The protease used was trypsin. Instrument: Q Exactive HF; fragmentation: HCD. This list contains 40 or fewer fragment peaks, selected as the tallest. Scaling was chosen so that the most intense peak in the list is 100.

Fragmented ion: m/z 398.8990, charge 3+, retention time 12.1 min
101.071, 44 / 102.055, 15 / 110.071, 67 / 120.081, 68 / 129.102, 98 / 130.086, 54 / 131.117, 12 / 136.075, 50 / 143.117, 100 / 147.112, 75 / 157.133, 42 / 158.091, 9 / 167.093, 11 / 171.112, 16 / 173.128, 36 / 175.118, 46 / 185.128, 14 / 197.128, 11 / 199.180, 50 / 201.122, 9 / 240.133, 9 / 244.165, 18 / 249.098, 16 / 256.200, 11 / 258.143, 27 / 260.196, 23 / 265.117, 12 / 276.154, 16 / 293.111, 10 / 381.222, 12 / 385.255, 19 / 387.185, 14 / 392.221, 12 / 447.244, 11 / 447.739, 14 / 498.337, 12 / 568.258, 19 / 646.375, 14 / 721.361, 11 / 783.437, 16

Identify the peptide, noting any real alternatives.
{"VAIQHADTVIK": "secure, 99%"}

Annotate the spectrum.
a2 (143.117), y1-H2O (129.102), y1 (147.112), imm. H (110.071), y1-NH3 (130.086), imm. Q (101.071), y2 (260.196), b2 (171.112), y7 (783.437), ADTV internal (387.185), y8-NH3++ (447.739), y6 (646.375), y7++ (392.221), a3 (256.200), y8-H2O++ (447.244)

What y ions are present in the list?
y1, y2, y6 and y7.